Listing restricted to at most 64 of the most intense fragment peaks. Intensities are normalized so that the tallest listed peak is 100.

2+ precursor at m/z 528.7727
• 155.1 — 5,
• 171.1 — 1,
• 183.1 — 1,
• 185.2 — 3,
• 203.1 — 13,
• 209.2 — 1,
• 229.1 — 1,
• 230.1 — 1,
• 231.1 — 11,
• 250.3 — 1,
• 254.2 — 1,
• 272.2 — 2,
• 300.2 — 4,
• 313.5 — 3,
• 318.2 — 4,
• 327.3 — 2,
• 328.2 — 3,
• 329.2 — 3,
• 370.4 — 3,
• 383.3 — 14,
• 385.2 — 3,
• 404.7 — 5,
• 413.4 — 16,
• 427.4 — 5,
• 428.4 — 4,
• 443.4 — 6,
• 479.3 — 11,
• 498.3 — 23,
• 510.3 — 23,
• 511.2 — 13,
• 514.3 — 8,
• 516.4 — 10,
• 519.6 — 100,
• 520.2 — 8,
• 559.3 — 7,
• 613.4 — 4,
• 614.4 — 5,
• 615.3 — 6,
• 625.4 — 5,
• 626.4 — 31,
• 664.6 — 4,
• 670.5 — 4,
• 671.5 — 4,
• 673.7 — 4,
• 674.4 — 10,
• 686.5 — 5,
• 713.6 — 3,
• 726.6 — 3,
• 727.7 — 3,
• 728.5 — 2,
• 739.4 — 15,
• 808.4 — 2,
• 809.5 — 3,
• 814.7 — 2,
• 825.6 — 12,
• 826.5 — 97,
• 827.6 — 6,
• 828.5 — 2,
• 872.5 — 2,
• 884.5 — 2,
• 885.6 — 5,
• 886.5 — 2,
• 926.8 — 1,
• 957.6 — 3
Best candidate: VMSLQDPTR(+10) 99%
Mods: a heavy SILAC label on R9 | Elemental formula: C37[13C]6H75N9[15N]4O15S | Mass error: -0.0 ppm | Explained intensity: 63% | Bond coverage: 7 of 8 | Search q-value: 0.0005 | Precursor neutral mass: 1055.531 Da
What each peak is:
• 155.1 — 5 ?,
• 171.1 — 1 ?,
• 183.1 — 1 ?,
• 185.2 — 3 y1,
• 203.1 — 13 a2,
• 209.2 — 1 ?,
• 229.1 — 1 ?,
• 230.1 — 1 ?,
• 231.1 — 11 b2,
• 250.3 — 1 ?,
• 254.2 — 1 ?,
• 272.2 — 2 ?,
• 300.2 — 4 b3-H2O,
• 313.5 — 3 ?,
• 318.2 — 4 b3,
• 327.3 — 2 ?,
• 328.2 — 3 ?,
• 329.2 — 3 ?,
• 370.4 — 3 y6^2+,
• 383.3 — 14 y3,
• 385.2 — 3 ?,
• 404.7 — 5 ?,
• 413.4 — 16 ?,
• 427.4 — 5 ?,
• 428.4 — 4 ?,
• 443.4 — 6 ?,
• 479.3 — 11 y8^2+,
• 498.3 — 23 y4,
• 510.3 — 23 ?,
• 511.2 — 13 ?,
• 514.3 — 8 ?,
• 516.4 — 10 ?,
• 519.6 — 100 precursor-H2O^2+,
• 520.2 — 8 ?,
• 559.3 — 7 b5,
• 613.4 — 4 ?,
• 614.4 — 5 ?,
• 615.3 — 6 ?,
• 625.4 — 5 ?,
• 626.4 — 31 y5,
• 664.6 — 4 ?,
• 670.5 — 4 ?,
• 671.5 — 4 ?,
• 673.7 — 4 ?,
• 674.4 — 10 b6,
• 686.5 — 5 ?,
• 713.6 — 3 ?,
• 726.6 — 3 ?,
• 727.7 — 3 ?,
• 728.5 — 2 ?,
• 739.4 — 15 y6,
• 808.4 — 2 y7-H2O,
• 809.5 — 3 y7-NH3,
• 814.7 — 2 ?,
• 825.6 — 12 ?,
• 826.5 — 97 y7,
• 827.6 — 6 y7 isotope,
• 828.5 — 2 ?,
• 872.5 — 2 b8,
• 884.5 — 2 ?,
• 885.6 — 5 ?,
• 886.5 — 2 ?,
• 926.8 — 1 ?,
• 957.6 — 3 y8

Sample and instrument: Sample source (organism): Staphylococcus aureus subsp. aureus str. Newman. Cleavage enzyme: trypsin. Low-resolution MS/MS; allow 0.5 m/z on fragment masses.